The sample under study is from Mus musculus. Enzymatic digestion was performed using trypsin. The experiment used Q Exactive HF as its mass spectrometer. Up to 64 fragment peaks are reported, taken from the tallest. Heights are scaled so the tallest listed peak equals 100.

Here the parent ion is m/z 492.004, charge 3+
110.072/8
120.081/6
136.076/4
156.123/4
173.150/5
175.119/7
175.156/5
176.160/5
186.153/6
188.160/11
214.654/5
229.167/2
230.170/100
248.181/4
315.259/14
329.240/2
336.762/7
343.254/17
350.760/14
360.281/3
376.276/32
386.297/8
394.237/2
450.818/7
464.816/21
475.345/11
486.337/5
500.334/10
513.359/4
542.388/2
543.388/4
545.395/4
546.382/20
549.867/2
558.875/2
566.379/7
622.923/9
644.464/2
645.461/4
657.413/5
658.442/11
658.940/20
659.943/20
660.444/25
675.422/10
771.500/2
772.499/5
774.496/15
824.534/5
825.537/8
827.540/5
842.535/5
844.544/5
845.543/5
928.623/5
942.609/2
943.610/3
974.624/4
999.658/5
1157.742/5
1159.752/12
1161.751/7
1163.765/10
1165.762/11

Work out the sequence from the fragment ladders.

Given a precursor m/z of 492.004 and a charge of 3+, the neutral mass equals 1472.990 Da.

Reading from the C-terminal end, the y series starts at water plus a proton (19.018):
y1 376.276: +357.258 = K(+229.16)
y2 475.345: +99.069 = V
y3 546.382: +71.037 = A
y4 675.422: +129.040 = E
y5 774.496: +99.074 = V
MH+ exceeds the last y ion by 699.50, corresponding to perhaps K(+229.16) + L/I, after taking off the terminal +229.16 (order unknown)

b ions in order from the N-terminus, measured from a proton (1.007):
b1 343.254: +342.247 = L/I with the terminal +229.16
b ion 928.623: +585.369 = a stretch of undetermined residues
b ion 999.658: +71.035 = A
Last b ion to MH+ minus water: 456.33 = perhaps K(+229.16) + V (order unknown)

Across the two ladders, b 343.254 to the complement of y 774.496: 357.25 = K(+229.16)

Peptide matched to the spectrum: [TMT6plex]-LK[TMT6plex]VEAVK[TMT6plex], computed mass 1472.990 Da. Note that the steps do not separate L from I.

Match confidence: 0.99
Ion assignments: cleaved tag 230.170, y1+ 376.276, b4++ 464.816, y3+ 546.382, b1+ 343.254, y5+ 774.496, b2++ 350.760, a1+ 315.259, y2+ 475.345, b5++ 500.334, y4+ 675.422, y6++ 566.379, b4+ 928.623, y4-H2O+ 657.413, b5+ 999.658, b6++ 549.867